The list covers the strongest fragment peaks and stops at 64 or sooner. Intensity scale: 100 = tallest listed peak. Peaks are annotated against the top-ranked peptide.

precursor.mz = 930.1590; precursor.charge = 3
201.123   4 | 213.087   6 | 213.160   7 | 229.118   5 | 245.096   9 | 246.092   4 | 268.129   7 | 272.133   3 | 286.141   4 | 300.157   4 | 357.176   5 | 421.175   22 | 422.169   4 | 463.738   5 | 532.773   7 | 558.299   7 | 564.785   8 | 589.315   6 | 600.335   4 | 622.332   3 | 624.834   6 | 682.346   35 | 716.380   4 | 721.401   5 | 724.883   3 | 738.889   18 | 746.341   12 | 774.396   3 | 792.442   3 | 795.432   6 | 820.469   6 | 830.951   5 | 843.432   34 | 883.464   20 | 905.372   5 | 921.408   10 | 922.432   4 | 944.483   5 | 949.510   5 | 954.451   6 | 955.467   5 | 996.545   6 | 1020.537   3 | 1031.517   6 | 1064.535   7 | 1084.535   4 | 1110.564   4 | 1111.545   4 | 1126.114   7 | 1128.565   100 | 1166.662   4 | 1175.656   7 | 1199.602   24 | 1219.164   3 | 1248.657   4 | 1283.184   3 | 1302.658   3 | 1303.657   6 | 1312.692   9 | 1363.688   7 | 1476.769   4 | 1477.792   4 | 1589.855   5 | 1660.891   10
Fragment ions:
y6: 558.299
y9: 843.432
y10: 944.483
y11: 1031.517
y12: 1128.565
y12++: 564.785
y13: 1199.602
y14: 1312.692
b6: 622.332
b7: 721.401
b8: 820.469
b9: 949.510
b10: 1064.535
b10++: 532.773
b11++: 589.315
b12: 1248.657
b12++: 624.834
b13: 1363.688
b13++: 682.346
b14: 1476.769
b14++: 738.889
b15: 1589.855
b15++: 795.432
b16: 1660.891
b16++: 830.951
y10-H2O++: 463.738
y12-H2O: 1110.564
y12-NH3: 1111.545
internal DI-CO: 201.123
internal IV: 213.160
internal DI: 229.118
internal PST-H2O: 268.129
internal PST: 286.141
internal ADI: 300.157
internal GADI: 357.176
Suggested sequence: KHGADIVVEDLADLLAPSTPSTPSAAGR (confidence 0.90)
Modified residues: none
Formula: C120H198N34O42
Bond coverage: 15 of 27
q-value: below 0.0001
Protein match: Beta-phosphoglucomutase (pgcM, Q0RBC9)
Residues: 232-259
Taxon: Frankia alni
Precursor neutral mass: 2787.455 Da
Order not shown by the fragments: K1-I6, P20-T22, P23-R28

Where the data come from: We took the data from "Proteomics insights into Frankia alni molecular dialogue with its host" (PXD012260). Sample source (organism): Frankia alni ACN14a. Proteins were digested with trypsin. Acquisition instrument: Q Exactive.